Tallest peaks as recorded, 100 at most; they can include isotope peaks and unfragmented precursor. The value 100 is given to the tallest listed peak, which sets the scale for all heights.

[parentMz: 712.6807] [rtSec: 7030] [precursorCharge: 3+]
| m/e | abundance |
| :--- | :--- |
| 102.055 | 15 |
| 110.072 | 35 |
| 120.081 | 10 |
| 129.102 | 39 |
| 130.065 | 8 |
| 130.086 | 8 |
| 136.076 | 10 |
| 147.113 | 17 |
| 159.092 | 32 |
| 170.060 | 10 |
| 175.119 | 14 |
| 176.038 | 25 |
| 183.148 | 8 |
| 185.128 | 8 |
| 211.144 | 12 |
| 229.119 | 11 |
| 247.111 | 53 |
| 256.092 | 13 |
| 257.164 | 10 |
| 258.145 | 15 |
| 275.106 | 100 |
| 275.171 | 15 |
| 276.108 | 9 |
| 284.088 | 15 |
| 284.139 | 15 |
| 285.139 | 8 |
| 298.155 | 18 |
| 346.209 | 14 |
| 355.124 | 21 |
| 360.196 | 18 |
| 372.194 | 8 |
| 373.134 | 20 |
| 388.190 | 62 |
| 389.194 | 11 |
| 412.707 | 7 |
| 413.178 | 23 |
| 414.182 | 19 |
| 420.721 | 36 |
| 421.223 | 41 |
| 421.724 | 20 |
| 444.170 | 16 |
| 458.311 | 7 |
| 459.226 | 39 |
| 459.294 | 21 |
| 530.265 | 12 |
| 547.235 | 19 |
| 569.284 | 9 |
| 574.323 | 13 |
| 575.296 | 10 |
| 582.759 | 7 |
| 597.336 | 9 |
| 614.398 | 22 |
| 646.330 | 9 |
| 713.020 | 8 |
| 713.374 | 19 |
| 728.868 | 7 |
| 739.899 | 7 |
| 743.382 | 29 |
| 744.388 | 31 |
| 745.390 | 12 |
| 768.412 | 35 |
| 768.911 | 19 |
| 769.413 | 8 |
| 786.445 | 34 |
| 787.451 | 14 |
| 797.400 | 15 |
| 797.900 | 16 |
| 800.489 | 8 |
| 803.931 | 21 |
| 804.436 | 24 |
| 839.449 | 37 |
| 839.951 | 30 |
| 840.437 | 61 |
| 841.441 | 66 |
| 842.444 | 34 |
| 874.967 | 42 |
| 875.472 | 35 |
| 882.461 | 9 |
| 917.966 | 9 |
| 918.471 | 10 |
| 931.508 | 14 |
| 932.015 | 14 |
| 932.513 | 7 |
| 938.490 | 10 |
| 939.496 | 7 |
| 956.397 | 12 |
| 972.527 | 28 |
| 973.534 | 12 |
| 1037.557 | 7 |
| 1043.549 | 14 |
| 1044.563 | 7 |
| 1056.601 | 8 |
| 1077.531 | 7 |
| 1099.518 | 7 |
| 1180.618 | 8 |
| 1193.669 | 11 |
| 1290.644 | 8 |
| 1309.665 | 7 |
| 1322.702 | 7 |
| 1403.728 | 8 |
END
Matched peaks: y1 +R (175.119); y4 +AVL (458.311); y6 +GV (614.398); y8 +GD (786.445); y9 +W (972.527); y10 +A (1043.549); y11 +H (1180.618); y12 +E (1309.665); y13^2+ +F (728.868); y14^2+ +H (797.400); y16^2+ +AV (882.461); y17^2+ +A (917.966); b4 (373.134); b5 +A (444.170); b9 (956.397); b10^2+ +H (547.235); b11^2+ +A (582.759); y12-H2O^2+ (646.330); b3-H2O (284.088); b4-H2O (355.124); imm. E (102.055); imm. H (110.072); imm. F (120.081); imm. W (159.092); y8 iso1 (787.451); y14^2+ iso1 (797.900); y17^2+ iso1 (918.471); y9 iso1 (973.534)
Proposed sequence: DGT[Formyl]AAVHFEHAWGDGVAVLR
Confidence: 50%
Close rivals: [Formyl]-DGTAAVHFEHAWGDGVAVLR, probability 30%; anything else, probability 20%

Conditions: Taxon: Mus musculus. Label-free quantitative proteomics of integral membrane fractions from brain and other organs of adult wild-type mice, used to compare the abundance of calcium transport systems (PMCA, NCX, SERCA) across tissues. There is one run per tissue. Recorded for this sample: genotype: wild type; material: heart; extract: integral membrane fraction (carbonate-extracted); time: adult. Digestion: trypsin.